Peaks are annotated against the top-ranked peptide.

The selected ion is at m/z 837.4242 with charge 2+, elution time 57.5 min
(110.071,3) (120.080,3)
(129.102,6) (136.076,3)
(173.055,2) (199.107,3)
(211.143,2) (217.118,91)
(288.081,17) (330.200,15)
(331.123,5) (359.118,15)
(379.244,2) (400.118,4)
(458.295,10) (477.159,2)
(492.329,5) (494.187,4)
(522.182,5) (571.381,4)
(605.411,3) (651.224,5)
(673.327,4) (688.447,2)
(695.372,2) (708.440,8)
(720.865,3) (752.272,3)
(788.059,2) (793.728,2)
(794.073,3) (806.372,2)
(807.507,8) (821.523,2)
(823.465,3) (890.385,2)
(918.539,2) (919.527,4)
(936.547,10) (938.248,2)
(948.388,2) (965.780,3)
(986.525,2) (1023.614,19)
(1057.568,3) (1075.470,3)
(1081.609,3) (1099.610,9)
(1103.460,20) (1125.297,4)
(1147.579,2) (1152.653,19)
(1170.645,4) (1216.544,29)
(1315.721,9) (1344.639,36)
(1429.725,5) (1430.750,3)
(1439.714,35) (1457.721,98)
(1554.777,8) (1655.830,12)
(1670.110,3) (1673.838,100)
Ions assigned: y2 +PT (217.118) | y3 +L (330.200) | y4 +K (458.295) | y5 +I (571.381) | y6 +H (708.440) | y7 +L (821.523) | y9 +TT (1023.614) | y10 +E (1152.653) | y11 +Y (1315.721) | b2 +GD (173.055) | b3 +D (288.081) | b4 +A (359.118) | b5 +Y (522.182) | b6 +E (651.224) | b7 +T (752.272) | b10 +TLH (1103.460) | b11 +I (1216.544) | b12 +K (1344.639) | b13 +L (1457.721) | b14 +P (1554.777) | y2-H2O (199.107) | b9-H2O (948.388) | b13-H2O (1439.714) | a4 (331.123) | a5 (494.187) | a10 (1075.470) | a13 (1429.725) | parent (1673.838) | internal LP (211.143) | internal HIK (379.244) | internal LHIK (492.329) | immonium H (110.071) | immonium Y (136.076)
Proposed peptides:
1) GDDAYETTLHIKLPT (99%)
Modifications: none | Molecular formula: C74H116N18O26 | Precursor mass error: +1.8 ppm | Explained intensity: 83% | Backbone bonds with an ion: 13 of 14 | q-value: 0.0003 | Taxon: Bos taurus | Precursor neutral mass: 1672.834 Da | Residues whose order the peaks leave open: G1-D2

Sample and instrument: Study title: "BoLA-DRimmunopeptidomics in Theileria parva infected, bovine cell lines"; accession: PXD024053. Sample origin: Bos taurus. No protease step here; the peptides were measured undigested.